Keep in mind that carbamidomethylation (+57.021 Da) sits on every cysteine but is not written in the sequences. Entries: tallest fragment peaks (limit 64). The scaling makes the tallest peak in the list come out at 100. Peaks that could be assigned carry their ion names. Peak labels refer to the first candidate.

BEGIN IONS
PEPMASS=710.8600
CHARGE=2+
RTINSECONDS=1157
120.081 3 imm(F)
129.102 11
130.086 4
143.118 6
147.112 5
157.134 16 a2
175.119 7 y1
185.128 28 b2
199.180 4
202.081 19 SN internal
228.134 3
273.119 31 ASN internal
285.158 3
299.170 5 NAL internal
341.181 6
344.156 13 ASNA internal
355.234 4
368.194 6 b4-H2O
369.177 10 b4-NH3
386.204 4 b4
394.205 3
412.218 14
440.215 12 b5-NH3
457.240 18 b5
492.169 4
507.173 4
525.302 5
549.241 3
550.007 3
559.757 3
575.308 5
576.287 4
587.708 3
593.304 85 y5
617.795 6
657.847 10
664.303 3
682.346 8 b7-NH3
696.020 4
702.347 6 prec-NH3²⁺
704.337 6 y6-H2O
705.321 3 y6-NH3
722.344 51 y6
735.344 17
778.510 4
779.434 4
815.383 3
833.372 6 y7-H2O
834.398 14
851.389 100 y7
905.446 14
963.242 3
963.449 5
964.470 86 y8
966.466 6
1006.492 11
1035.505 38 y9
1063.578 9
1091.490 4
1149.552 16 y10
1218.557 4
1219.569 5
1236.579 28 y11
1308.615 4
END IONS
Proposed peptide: LASNALQ[Deamidated]EPSSFR 0.99
Molecular formula: C61H97N17O22; Calculated mass: 1419.6994 Da; Precursor mass error: +4.2 ppm; Bonds covered: 8 of 12; Protein's organism: Homo sapiens; Precursor neutral mass: 1419.705 Da; Residues the ladder does not order: L1-A2, P9-F12

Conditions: The biological source of the sample is Homo sapiens. Sample conditions: run type: fraction series; strain: HEK293; material: cells; fraction: 15. The digest was prepared with trypsin. Method used for fragmentation: HCD.